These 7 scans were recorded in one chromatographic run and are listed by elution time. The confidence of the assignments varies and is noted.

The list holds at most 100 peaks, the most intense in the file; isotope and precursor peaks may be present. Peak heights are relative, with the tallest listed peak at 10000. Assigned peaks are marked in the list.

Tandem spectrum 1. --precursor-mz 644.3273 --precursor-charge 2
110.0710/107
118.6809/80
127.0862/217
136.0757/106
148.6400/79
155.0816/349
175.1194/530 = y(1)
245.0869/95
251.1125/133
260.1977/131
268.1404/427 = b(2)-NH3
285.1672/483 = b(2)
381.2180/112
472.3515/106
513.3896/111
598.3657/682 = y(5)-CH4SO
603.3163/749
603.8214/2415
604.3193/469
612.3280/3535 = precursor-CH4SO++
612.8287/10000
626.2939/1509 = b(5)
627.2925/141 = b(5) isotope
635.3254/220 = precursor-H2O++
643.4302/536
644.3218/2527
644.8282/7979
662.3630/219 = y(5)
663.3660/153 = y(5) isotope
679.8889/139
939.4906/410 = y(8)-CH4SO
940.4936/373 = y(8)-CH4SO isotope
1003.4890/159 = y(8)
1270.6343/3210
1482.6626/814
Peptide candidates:
1) QRPEDQVLM(ox)R [highly likely, 90%]

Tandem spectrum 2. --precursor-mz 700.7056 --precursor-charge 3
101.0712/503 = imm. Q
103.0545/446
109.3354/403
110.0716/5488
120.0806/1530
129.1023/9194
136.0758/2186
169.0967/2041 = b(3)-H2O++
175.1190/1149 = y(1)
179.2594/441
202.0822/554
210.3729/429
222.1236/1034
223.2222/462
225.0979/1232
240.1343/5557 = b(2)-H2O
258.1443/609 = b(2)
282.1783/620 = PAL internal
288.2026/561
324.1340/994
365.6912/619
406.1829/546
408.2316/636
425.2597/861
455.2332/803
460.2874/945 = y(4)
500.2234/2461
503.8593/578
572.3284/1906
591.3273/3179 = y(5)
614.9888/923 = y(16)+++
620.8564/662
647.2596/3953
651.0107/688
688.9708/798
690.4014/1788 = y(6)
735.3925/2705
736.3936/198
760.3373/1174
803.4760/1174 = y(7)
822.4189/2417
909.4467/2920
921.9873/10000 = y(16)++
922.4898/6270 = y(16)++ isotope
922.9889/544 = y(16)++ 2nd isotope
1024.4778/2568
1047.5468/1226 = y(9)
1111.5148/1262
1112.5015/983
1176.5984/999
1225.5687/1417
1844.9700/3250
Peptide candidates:
1) EKPALEEQKDELVMTIAR [highly likely, 90%]

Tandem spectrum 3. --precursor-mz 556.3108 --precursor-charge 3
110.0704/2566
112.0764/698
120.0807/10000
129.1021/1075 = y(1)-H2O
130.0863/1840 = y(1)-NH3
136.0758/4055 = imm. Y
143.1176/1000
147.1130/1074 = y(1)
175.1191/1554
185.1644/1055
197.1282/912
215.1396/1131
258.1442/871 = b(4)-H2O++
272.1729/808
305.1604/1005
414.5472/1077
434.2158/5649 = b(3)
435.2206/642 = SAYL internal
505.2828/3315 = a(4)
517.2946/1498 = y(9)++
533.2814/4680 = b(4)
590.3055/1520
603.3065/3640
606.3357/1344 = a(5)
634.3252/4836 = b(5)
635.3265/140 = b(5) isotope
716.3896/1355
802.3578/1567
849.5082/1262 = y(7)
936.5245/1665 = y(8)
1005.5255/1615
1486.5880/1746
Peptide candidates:
1) RNYVTPSAYLELLK [highly likely, 90%]

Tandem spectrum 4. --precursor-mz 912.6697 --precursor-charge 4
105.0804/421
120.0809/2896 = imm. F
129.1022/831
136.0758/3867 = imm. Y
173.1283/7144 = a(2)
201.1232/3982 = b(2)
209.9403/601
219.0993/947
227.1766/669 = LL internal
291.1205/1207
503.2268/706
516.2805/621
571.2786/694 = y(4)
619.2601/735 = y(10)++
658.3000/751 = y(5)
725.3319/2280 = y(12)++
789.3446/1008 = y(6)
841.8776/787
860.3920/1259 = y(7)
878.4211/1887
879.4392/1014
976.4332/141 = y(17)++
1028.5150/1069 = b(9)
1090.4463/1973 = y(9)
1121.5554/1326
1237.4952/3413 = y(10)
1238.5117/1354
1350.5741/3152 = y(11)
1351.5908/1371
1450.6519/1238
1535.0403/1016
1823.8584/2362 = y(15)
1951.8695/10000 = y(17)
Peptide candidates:
1) SLLDEAQDRYNDYIGAM(ox)NLVLFDDAMSHVC(cam)R [highly likely, 90%]

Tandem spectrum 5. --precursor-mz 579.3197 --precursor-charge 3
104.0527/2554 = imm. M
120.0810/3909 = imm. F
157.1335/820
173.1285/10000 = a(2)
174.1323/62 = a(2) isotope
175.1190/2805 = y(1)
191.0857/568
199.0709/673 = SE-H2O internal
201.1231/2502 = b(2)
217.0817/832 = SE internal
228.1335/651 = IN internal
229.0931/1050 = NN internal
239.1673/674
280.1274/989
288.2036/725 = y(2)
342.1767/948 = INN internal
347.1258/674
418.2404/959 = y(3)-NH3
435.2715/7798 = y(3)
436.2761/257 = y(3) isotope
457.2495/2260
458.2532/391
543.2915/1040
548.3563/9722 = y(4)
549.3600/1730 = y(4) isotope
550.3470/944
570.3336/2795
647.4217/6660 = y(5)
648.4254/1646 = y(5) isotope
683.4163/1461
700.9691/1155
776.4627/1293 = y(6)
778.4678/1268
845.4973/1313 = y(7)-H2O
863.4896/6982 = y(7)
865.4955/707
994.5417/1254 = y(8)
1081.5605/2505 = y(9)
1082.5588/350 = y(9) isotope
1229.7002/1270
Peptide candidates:
1) SIINNLSMSEVIFLR [almost certain, 99%]

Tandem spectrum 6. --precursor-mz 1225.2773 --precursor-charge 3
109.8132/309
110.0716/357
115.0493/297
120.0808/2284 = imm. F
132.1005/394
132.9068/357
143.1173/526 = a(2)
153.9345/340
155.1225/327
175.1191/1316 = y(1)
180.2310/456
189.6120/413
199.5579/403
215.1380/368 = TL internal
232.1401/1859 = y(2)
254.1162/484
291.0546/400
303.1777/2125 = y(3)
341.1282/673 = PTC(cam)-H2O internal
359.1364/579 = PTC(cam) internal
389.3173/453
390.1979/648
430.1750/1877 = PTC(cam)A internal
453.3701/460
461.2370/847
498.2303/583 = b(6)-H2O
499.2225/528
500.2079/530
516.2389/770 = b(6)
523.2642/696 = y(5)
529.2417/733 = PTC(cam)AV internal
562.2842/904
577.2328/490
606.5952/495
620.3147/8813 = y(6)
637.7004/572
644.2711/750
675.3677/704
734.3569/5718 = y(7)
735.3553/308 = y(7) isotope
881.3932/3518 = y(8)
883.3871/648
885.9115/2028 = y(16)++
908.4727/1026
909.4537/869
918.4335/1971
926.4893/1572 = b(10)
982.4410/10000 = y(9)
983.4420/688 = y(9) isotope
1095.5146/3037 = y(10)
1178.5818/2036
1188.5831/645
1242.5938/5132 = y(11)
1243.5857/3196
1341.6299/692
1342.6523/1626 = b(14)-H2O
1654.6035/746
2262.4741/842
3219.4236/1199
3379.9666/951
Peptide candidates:
1) GINSGSPTLVFEGTTLTLDPTC(cam)AVFITM(ox)NPGYAGR [highly likely, 90%]

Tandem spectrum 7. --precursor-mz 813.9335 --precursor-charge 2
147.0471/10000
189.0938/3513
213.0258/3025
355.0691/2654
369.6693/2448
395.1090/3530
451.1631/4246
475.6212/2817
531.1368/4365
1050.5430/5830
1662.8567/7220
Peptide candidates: no reliable match

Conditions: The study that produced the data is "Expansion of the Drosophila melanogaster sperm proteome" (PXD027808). The sample material stems from Drosophila melanogaster. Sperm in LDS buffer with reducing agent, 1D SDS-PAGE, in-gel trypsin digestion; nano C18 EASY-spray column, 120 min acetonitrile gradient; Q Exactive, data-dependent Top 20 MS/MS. Experimental condition: strain: w1118; material: sperm from seminal vesicles; time: 7 days old; medium: cornmeal medium. Protein digestion was performed with trypsin. MS used: Q Exactive.